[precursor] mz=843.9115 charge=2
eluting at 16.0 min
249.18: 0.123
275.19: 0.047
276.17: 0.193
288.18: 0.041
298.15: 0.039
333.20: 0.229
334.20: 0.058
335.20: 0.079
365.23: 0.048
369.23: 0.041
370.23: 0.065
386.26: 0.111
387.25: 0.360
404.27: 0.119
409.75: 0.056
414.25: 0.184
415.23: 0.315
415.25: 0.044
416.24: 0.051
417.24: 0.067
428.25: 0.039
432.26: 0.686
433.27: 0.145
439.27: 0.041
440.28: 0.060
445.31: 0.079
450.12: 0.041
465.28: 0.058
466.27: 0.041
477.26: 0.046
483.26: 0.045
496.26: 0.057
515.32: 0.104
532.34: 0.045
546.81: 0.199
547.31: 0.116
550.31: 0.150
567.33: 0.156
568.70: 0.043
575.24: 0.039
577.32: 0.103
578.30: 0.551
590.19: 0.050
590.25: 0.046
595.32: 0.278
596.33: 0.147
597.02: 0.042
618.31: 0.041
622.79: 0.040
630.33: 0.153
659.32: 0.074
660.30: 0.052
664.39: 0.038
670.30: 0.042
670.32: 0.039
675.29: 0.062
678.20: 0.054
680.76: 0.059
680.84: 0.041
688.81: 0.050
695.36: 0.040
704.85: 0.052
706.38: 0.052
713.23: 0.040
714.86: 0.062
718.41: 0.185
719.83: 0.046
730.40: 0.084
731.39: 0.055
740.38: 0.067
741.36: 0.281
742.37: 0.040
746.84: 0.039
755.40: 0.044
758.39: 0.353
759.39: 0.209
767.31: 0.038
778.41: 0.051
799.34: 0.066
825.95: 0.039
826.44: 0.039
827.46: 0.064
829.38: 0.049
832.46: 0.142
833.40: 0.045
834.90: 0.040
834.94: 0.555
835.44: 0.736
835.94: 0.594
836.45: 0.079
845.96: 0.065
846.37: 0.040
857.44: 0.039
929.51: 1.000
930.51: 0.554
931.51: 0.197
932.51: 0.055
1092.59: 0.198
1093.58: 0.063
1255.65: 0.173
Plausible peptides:
#1 QFGVYYPNGESNALK, 0.99
Mods: none | Molecular formula: C77H111N19O24 | Monoisotopic mass: 1685.8049 Da | Matched intensity: 58% | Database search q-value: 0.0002 | Source protein: Probable circularly permuted 1,3-beta-glucanase TOS1 (TOS1, P38288) | Location: 94-108 | Protein's organism: Saccharomyces cerevisiae | Cleavage: one end was not made by the enzyme
What each peak is: 929.51 = y9, 432.26 = b4, 834.94 = parent-H2O^2+, 930.51 = y9 isotope, 578.30 = b5-NH3, 758.39 = b6, 415.23 = b4-NH3, 741.36 = b6-NH3, 595.32 = b5, 333.20 = b3, 759.39 = b6 isotope, 546.81 = y10^2+, 1092.59 = y10, 276.17 = b2, 718.41 = y7, 414.25 = b4-H2O, 1255.65 = y11, 567.33 = a5, 433.27 = b4 isotope, 832.46 = y8, 404.27 = a4, 515.32 = y5-NH3, 577.32 = b5-H2O, 730.40 = a6, 445.31 = y4, 740.38 = b6-H2O, 827.46 = a7, 1093.58 = y10 isotope, 465.28 = y9^2+, 532.34 = y5, 833.40 = y8 isotope, 742.37 = b6-NH3 isotope, 428.25 = y4-NH3

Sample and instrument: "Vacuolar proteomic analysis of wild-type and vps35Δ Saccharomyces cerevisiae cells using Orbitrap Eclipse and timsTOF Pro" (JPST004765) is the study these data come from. Species of origin: Saccharomyces cerevisiae. Digestion enzyme: trypsin. Fragment masses are of low resolution, good to about 0.5 m/z.